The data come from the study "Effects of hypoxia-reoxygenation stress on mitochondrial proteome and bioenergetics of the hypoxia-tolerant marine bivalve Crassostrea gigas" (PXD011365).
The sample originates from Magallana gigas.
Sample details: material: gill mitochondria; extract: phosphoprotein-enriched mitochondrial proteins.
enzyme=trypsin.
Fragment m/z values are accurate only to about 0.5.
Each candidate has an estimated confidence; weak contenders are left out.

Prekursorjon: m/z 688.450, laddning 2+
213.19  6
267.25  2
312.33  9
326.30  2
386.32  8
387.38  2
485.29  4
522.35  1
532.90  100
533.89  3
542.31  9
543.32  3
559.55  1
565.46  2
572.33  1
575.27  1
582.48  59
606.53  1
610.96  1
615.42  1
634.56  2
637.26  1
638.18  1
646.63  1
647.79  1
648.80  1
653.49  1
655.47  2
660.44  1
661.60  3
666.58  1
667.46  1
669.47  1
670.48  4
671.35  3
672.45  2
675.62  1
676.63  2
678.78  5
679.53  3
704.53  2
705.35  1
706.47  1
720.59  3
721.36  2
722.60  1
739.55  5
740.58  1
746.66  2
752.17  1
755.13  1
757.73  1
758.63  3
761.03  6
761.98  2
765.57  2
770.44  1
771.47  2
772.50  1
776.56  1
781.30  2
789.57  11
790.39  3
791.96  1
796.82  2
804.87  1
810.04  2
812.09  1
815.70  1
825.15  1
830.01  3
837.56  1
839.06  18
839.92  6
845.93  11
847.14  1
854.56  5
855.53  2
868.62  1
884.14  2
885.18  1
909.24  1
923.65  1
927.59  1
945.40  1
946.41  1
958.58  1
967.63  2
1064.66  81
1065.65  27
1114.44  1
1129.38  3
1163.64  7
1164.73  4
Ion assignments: 532.90 -> y10++; 1064.66 -> y10; 582.48 -> y11++; 1065.65 -> y10 isotope; 312.33 -> b3; 1163.64 -> y11; 213.19 -> b2; 854.56 -> y8; 739.55 -> y7; 1164.73 -> y11 isotope; 679.53 -> precursor-H2O++; 855.53 -> y8 isotope; 740.58 -> y7 isotope
Possible sequences:
  VIVPIDPVLAVLK	99%
Formula: C67H118N14O16
Bond coverage: 4 of 12
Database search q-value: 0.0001